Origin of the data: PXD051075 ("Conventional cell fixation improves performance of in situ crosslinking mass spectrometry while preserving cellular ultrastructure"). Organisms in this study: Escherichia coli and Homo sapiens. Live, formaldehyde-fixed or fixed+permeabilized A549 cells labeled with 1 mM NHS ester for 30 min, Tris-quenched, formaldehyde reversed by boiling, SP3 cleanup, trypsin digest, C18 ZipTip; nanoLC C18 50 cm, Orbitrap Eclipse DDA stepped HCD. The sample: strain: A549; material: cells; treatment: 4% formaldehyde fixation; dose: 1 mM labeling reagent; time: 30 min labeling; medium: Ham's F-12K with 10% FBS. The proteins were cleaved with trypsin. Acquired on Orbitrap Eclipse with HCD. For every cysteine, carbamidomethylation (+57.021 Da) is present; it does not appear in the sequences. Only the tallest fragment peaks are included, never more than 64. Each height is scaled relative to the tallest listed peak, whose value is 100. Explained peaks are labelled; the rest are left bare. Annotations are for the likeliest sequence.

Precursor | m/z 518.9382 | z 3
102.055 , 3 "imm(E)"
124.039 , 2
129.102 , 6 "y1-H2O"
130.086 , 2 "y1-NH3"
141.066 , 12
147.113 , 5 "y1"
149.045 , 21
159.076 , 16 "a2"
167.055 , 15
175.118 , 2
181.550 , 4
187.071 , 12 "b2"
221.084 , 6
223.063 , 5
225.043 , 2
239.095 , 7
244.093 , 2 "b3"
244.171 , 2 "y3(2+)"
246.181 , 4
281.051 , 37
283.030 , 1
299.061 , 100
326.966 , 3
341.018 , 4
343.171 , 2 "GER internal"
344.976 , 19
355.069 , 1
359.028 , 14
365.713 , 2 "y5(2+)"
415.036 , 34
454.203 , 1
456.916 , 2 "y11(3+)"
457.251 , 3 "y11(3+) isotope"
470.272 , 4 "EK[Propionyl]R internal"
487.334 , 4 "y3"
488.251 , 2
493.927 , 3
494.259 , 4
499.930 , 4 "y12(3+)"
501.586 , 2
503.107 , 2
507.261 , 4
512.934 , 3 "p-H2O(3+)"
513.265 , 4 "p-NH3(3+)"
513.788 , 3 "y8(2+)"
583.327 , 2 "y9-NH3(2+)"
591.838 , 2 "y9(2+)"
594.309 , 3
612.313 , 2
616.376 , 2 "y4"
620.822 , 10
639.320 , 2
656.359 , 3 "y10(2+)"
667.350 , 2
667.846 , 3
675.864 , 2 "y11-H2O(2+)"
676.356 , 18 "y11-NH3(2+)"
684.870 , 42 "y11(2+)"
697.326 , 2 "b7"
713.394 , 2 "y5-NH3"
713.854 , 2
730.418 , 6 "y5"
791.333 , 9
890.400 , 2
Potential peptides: {"GEGERPAQNEK[Propionyl]RK": 0.90}
Monoisotopic mass: 1553.7910 Da; Mass error: +1.1 ppm; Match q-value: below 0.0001; Order not shown by the fragments: P6-A7, K11-R12